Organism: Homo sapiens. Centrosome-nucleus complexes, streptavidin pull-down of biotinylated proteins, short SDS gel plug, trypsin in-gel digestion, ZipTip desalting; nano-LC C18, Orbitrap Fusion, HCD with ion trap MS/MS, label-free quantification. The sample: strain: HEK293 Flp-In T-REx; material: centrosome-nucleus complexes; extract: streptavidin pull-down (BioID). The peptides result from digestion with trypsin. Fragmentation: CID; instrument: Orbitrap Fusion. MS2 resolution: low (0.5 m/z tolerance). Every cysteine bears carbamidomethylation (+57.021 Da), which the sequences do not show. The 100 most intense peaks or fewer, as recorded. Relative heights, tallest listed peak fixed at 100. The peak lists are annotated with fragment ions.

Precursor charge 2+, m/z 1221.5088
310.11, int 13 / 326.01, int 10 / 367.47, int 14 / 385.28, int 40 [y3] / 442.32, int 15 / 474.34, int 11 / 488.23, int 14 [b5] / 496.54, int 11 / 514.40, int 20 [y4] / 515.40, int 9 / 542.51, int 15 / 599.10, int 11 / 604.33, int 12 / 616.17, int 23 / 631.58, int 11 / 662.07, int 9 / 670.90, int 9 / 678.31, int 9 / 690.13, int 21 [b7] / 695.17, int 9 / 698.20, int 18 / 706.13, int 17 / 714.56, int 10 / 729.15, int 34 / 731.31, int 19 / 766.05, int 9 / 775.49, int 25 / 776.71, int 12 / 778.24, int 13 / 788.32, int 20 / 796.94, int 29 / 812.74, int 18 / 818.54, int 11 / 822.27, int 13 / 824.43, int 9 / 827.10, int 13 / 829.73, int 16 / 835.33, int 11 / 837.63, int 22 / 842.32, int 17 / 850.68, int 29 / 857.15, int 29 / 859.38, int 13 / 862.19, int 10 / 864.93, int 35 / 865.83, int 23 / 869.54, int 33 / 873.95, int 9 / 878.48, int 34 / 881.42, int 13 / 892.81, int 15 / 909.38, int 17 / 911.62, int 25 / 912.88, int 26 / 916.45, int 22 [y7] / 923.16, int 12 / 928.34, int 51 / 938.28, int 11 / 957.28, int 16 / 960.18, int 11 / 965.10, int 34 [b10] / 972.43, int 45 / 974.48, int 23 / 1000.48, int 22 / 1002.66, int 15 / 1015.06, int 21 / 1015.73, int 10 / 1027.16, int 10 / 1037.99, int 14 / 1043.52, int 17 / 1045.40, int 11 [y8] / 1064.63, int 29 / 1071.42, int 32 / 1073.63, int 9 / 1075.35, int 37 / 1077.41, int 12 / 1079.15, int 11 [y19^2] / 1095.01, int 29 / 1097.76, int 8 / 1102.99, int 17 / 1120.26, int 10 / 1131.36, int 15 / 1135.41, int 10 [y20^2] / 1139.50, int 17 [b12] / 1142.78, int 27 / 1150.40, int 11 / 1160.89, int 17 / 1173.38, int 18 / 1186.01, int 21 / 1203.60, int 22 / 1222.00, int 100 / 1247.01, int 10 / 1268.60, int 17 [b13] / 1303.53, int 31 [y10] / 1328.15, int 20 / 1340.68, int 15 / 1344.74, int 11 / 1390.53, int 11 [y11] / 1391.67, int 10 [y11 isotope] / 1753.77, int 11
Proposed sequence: DGISDSDSSTSSEEEESWEPLR - probable, 90%
Modifications: none
Theoretical neutral mass: 2440.9990 Da
Share of listed intensity explained: 14%
Bond coverage: 12 of 21
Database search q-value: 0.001
Protein's organism: Homo sapiens
Observed mass: 2441.003 Da
Stretches of unproven order: D1-G2, S4-D5, S6-D7, S8-T10, E16-W18, P20-R22